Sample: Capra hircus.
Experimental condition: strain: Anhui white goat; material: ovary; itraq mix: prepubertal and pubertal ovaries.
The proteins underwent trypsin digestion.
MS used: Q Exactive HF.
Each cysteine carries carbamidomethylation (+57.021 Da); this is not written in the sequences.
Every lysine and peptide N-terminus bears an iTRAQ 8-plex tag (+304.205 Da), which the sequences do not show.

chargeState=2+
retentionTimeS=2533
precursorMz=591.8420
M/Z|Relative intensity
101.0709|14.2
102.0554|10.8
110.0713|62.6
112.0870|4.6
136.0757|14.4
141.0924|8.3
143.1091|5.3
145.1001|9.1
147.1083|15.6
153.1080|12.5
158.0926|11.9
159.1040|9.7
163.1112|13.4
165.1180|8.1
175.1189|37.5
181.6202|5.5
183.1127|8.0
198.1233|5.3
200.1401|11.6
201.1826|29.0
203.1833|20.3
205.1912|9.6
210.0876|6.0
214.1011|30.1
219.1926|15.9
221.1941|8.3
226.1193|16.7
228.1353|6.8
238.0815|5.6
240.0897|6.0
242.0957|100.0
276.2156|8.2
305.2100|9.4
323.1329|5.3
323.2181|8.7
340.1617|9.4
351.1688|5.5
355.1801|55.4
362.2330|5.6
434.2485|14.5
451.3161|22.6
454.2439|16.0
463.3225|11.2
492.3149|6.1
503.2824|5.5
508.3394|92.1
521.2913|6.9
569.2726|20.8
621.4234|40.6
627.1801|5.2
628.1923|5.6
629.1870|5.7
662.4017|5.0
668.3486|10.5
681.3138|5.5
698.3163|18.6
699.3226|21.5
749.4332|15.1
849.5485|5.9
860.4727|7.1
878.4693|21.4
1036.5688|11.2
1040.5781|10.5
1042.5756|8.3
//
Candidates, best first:
#1 ESFLNLR (90%)
Modifications: only the fixed ones
Elemental formula: C46[13C]7H87N14[15N]O15
Cleavages seen: 4 of 6
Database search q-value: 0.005
Protein match: FGFR1 onco partner 2 (FGFR1OP2, A0A452FEA4)
Protein positions: 223-229
Protein's organism: Capra hircus
Order not fixed by the main ion series: L4-L6
Ion assignments: immonium E = 102.0554; immonium R-NH3 = 112.0870; y1-NH3 = 158.0926; y1 = 175.1189; b1 = 434.2485; b2-H2O = 503.2824; b2 = 521.2913; y5 = 662.4017; b3 = 668.3486; y6 = 749.4332; b5-NH3 = 878.4693